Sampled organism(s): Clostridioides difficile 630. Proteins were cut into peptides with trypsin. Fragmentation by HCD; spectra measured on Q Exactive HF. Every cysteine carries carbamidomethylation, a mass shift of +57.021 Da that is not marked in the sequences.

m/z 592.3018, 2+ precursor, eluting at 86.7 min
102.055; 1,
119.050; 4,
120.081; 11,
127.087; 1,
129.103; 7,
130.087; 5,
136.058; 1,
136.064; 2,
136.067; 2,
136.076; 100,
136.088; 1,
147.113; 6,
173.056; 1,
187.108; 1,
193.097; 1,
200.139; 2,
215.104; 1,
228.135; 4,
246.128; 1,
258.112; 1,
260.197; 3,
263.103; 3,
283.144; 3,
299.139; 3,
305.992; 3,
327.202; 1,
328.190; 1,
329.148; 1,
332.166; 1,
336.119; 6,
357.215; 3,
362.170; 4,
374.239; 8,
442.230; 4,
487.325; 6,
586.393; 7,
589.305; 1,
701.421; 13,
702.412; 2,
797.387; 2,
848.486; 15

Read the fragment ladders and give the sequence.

Precursor at m/z 592.3018 and 2+, hence neutral mass 1182.589 Da.

y ions, from the C-terminus, starting at water plus a proton (19.018):
y1 147.113: +128.095 = K
y2 260.197: +113.084 = L/I
y3 374.239: +114.042 = N
y4 487.325: +113.086 = L/I
y5 586.393: +99.068 = V
y6 701.421: +115.028 = D
y7 848.486: +147.065 = F
End of the y ladder to MH+: 335.11 = a gap (residues unknown)

Starting from a proton (1.007), the b series reads from the N-terminus:
b2 173.056: +172.049 = a mass that would fit D + G
b3 336.119: +163.063 = Y

Combined: [172.049 Da]YFDVLNLK. These steps give only the mass of each gap. Leu and Ile weigh the same, so both are written L.

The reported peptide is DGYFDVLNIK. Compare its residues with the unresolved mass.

The gap of 172.049 is DG, calculated 172.048.
Whole peptide: calculated 1182.592 Da, measured 1182.589.

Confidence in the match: very high, 99%
Annotated peaks: 120.081 (immonium F) | 129.103 (y1-H2O) | 130.087 (y1-NH3) | 136.076 (immonium Y) | 147.113 (y1) | 173.056 (b2) | 187.108 (int DV-CO) | 200.139 (int LN-CO) | 215.104 (int DV) | 228.135 (int LN) | 260.197 (y2) | 263.103 (int FD) | 327.202 (int VLN) | 336.119 (b3) | 357.215 (y3-NH3) | 362.170 (int FDV) | 374.239 (y3) | 442.230 (int DVLN) | 487.325 (y4) | 586.393 (y5) | 701.421 (y6) | 848.486 (y7)